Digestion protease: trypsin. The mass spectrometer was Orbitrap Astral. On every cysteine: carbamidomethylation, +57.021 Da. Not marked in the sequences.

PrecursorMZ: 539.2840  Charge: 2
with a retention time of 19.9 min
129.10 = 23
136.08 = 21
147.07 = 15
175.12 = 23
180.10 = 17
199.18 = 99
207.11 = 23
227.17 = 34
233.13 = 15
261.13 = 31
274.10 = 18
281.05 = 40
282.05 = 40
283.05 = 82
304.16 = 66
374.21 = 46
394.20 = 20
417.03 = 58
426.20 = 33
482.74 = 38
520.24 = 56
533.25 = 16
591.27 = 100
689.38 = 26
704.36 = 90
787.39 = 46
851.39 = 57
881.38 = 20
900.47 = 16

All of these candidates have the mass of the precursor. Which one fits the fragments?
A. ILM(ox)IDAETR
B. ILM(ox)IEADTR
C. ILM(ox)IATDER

Result: C, ILM(ox)IATDER.

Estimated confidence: confident, 99%
Fragment annotation:
| m/z | ion |
|---|---|
| 175.12 | y1 +R |
| 304.16 | y2 +E |
| 520.24 | y4 +TD |
| 591.27 | y5 +A |
| 704.36 | y6 +I |
| 851.39 | y7 +M(ox) |
| 426.20 | y7^2+ |
| 482.74 | y8^2+ +L |
| 227.17 | b2 +IL |
| 374.21 | b3 +M(ox) |
| 787.39 | y7-CH4SO |
| 394.20 | y7-CH4SO^2+ |
| 900.47 | y8-CH4SO |
| 199.18 | a2 |
| 233.13 | internal LM(ox)-CO |
| 261.13 | internal LM(ox) |